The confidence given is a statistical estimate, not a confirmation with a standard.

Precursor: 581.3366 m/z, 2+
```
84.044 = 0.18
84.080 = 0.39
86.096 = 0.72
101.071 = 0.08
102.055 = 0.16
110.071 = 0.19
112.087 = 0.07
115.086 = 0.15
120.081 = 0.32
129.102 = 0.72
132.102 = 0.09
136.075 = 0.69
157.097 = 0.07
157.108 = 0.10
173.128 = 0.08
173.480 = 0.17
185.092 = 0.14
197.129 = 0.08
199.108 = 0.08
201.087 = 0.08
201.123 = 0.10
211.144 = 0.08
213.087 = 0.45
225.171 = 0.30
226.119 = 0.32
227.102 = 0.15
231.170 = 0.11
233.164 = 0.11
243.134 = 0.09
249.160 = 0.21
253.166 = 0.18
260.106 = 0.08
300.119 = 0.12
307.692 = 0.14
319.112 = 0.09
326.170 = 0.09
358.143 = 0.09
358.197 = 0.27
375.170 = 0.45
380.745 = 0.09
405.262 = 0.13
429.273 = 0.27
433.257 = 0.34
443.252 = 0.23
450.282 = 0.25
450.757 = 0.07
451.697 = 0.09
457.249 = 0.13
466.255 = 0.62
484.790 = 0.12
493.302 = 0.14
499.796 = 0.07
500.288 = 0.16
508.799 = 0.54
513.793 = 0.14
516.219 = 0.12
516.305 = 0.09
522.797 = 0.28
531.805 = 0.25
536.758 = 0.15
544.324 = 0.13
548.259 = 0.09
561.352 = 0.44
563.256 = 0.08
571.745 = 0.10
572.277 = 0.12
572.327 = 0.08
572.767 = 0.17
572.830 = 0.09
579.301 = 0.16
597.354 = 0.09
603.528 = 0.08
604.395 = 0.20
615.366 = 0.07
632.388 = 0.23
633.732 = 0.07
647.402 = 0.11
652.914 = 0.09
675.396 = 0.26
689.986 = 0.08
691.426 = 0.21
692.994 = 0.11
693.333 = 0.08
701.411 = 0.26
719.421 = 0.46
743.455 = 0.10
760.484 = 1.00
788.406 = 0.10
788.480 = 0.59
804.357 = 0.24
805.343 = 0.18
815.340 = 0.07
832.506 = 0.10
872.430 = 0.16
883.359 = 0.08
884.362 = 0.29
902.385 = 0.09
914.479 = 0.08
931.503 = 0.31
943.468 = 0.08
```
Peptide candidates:
1) RLYKASPDLV | 0.99
PTMs: none
Theoretical neutral mass: 1160.6554 Da
Mass error: +2.8 ppm
Explained intensity: 36%
Backbone bonds with an ion: 6 of 9
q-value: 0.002
Protein match: AP-2 complex subunit alpha-1 (AP2A1, O95782)
Position in protein: 174-183
Fragment matches: {"immonium K-NH3": 84.080, "immonium L/I": 86.096, "immonium R-NH3": 112.087, "immonium Y": 136.075, "y2+": 231.170, "b2-NH3+": 253.166, "int(SPD)": 300.119, "b5-H2O++": 307.692, "int(PDL)": 326.170, "a3+": 405.262, "b3+": 433.257, "y4+": 443.252, "b8-H2O++": 457.249, "b8++": 466.255, "b9-H2O++": 513.793, "b9++": 522.797, "b4-NH3+": 544.324, "b4+": 561.352, "parent-H2O++": 572.327, "parent-H2O++ isotope": 572.830, "a5+": 604.395, "b5-NH3+": 615.366, "b5+": 632.388, "a6+": 691.426, "b6-H2O+": 701.411, "b6+": 719.421, "b8-NH3+": 914.479, "b8+": 931.503}

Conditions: Species of origin: Homo sapiens. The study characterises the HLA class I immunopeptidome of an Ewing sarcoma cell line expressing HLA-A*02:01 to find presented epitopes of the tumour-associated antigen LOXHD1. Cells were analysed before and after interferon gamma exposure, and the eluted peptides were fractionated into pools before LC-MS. Sample conditions: run type: fraction series; strain: SK-N-MC expressing HLA-A*02:01; material: cells; health: Ewing sarcoma; treatment: interferon gamma; dose: 100 IU/mL; time: 24 h; extract: HLA class I peptides (bb7.2 immunoprecipitation); fraction: 7. Protease treatment was omitted before the peptides were measured. The peptide ions were fragmented by HCD; the mass spectrometer was Orbitrap Fusion.